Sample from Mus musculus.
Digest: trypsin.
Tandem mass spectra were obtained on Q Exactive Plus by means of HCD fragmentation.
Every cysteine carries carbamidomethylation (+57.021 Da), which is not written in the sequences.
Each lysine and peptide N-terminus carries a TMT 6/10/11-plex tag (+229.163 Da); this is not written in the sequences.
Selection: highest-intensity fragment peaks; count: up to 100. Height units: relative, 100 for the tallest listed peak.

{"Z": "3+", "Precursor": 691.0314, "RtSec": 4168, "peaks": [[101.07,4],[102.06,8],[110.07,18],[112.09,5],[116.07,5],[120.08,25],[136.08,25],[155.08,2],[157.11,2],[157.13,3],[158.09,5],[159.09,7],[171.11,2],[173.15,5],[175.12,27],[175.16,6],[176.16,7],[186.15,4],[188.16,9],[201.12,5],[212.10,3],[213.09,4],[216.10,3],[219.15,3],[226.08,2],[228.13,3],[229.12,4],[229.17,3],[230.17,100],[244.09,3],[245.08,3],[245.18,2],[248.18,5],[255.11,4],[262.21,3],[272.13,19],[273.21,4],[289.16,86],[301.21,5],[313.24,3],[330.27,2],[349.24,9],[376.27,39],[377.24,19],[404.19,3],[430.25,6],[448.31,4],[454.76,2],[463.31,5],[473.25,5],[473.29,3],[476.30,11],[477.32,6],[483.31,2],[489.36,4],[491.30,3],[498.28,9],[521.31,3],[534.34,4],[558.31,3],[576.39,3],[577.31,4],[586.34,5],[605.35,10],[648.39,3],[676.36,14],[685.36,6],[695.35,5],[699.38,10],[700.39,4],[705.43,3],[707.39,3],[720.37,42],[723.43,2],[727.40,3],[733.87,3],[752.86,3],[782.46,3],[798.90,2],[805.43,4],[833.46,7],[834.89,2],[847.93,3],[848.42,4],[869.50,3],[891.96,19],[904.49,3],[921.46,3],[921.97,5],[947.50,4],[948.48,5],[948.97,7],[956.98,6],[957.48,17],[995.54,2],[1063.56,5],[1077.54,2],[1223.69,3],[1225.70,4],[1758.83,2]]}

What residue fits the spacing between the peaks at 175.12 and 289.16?
The observed gap, 114.04, agrees with the residue mass of asparagine (N), 114.04.

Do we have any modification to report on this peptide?
The answer is no.

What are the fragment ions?
* 175.12 = y1
* 289.16 = y2
* 404.19 = y3
* 454.76 = y5(2+)
* 995.54 = y6
* 498.28 = y6(2+)
* 676.36 = y9(2+)
* 733.87 = y10(2+)
* 847.93 = y12(2+)
* 377.24 = b1
* 476.30 = b2
* 605.35 = b3
* 720.37 = b4
* 833.46 = b5
* 947.50 = b6
* 891.96 = b11(2+)
* 157.11 = y1-18
* 158.09 = y1-17
* 272.13 = y2-17
* 349.24 = a1
* 448.31 = a2
* 685.36 = parent-17(3+)
* 201.12 = int(VE-28)
* 216.10 = int(NE-28)
* 226.08 = int(NE-18)
* 228.13 = int(LN)
* 229.12 = int(VE)
* 244.09 = int(NE)
* 245.08 = int(ED)
* 473.29 = int(KD)
* 707.39 = int(SFKD)
* 102.06 = immonium E
* 112.09 = immonium R-17
* 120.08 = immonium F
* 230.17 = cleaved tag

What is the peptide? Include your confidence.
  FVEDLNESFKDNR (99%)

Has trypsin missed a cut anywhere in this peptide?
1 skipped, after K10.

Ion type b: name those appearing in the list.
b1, b2, b3, b4, b5, b6 and b11.

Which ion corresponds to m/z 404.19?
At m/z 404.19 the ion is y3, which denotes the last 3 residues (DNR), charge 1+.